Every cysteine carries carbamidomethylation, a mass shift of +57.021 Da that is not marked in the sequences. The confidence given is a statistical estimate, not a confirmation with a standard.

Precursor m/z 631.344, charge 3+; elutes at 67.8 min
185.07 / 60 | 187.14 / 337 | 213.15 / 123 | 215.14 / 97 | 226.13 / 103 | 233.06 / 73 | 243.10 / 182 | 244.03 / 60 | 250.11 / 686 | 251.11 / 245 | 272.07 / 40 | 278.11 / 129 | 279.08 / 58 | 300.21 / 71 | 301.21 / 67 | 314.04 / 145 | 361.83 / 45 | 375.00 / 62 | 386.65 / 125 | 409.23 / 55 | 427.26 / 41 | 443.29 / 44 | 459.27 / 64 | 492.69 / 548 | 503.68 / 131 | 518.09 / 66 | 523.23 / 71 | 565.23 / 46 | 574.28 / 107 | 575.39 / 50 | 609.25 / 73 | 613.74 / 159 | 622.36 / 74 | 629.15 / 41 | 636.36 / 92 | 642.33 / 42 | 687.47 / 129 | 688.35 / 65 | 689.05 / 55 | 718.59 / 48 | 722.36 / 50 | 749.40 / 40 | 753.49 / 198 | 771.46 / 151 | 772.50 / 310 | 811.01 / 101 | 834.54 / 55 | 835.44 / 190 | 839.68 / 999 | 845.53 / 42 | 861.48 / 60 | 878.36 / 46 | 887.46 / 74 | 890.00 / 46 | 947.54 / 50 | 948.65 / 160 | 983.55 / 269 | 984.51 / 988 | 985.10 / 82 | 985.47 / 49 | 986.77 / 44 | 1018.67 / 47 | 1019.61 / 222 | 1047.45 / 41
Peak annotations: y3 at 409.23, y4 at 523.23, y5 at 636.36, y6 at 749.40, y7 at 878.36, y13^2 at 753.49, y14^2 at 811.01, y15^2 at 839.68, b2 at 215.14, b3 at 272.07, y7-17 at 861.48, b5-17 at 427.26, a2 at 187.14
Suggested sequence: TLGN[Deamidated]GRPFAVELLNPHR
Certainty: highly likely, 90%
Chemical formula: C84H134N26O24; Calculated monoisotopic mass: 1891.0064 Da; Backbone bonds with an ion: 8 of 16; Protein match: tRNA pseudouridine synthase Pus10 (Pus10, Q9D3U0); Residues: 347-363; Observed mass: 1891.010 Da

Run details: Taxon: Mus musculus. The study asks which proteins the TP53 target E3 ubiquitin ligase RNF144B controls during suppression of transformation. Oncogene-expressing (E1A and HRas G12V) mouse embryonic fibroblasts carrying a control shRNA against Renilla luciferase or an shRNA against Rnf144b were compared by label-free steady-state proteomics in three biological replicates each. Sample details: material: oncogene-expressing (E1A, HRas G12V) mouse embryonic fibroblasts; genotype: control shRNA (Renilla); medium: DMEM with 10% FBS. enzyme=trypsin. Which instrument and fragmentation? Orbitrap Eclipse and HCD. The fragment scans are low resolution (about ±0.5 m/z).